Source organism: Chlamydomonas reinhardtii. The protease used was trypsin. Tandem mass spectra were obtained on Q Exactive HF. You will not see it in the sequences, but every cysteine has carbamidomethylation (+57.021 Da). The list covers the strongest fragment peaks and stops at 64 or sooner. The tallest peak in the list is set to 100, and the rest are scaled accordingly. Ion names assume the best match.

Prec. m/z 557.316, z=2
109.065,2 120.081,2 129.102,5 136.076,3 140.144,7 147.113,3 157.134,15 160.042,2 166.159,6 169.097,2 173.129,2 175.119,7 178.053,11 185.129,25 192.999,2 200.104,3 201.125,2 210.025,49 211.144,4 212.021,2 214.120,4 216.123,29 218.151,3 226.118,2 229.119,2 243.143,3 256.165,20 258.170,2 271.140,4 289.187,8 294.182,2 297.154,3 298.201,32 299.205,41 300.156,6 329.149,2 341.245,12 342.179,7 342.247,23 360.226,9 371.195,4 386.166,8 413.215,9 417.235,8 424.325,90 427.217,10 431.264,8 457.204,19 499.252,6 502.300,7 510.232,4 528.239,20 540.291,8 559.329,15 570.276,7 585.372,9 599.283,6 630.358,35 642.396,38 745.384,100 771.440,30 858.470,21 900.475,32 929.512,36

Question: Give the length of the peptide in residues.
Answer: A total of 13 residues.

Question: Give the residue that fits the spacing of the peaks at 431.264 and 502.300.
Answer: Taking the difference yields 71.036, in agreement with alanine (A), residue mass 71.037.

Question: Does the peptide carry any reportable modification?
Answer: No, none.

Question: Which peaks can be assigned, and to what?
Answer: y1 = 147.11 | y2 = 218.15 | y3 = 289.19 | y4 = 360.23 | y5 = 431.26 | y6 = 502.30 | y8 = 630.36 | y9 = 745.38 | y10 = 858.47 | y11 = 929.51 | b2 = 185.13 | b3 = 256.17 | y1-H2O = 129.10 | y2-NH3 = 201.13 | y6-NH3²⁺ = 243.14 | a2 = 157.13 | int AGA = 200.10 | int AAA = 214.12 | int AGAA = 271.14 | int AID = 300.16 | int AAID = 371.20

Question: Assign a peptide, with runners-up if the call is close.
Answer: {"LAAIDAGAAAAAK": "99%"}

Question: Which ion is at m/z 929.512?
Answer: The m/z 929.512 peak is y11, meaning the last 11 residues (AIDAGAAAAAK), charge 1+.

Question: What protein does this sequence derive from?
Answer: CAAX prenyl protease (CHLRE_07g356150v5, A0A2K3DLM4), residues 447 to 459.

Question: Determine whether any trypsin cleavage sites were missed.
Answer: Missed sites: 0.

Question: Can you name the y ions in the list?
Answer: y1, y2, y3, y4, y5, y6, y8, y9, y10 and y11.